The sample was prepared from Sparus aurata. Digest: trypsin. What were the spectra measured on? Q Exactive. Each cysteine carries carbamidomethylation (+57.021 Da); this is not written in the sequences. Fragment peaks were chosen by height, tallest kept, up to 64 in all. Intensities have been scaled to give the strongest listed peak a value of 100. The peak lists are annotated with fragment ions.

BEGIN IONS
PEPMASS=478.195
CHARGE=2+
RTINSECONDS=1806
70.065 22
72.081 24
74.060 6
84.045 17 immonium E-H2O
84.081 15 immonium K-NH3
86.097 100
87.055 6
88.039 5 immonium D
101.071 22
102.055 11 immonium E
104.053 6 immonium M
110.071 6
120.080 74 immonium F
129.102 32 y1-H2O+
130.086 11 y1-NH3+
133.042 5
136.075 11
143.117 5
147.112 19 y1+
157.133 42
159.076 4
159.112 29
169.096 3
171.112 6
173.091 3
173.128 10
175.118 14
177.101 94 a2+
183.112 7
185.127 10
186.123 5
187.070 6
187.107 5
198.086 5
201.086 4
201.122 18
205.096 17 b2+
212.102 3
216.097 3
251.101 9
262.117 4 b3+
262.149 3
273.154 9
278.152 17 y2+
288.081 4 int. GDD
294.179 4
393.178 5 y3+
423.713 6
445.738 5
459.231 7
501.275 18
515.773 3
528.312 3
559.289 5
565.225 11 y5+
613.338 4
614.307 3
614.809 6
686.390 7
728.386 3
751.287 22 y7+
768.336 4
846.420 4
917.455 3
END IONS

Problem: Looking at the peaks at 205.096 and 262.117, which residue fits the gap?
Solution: They sit 57.021 apart, and that matches glycine (G) (residue mass 57.021).

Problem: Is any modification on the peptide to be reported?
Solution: No, nothing to report.

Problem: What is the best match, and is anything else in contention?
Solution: GFGEGDDMK
Estimated probability: 99%
Another precursor seems to contribute: ALQSLACGKPTQR (3+), giving y1+ 175.118, b2+ 185.127, y4+ 501.275, y6+ 686.390, y7+ 846.420, y8+ 917.455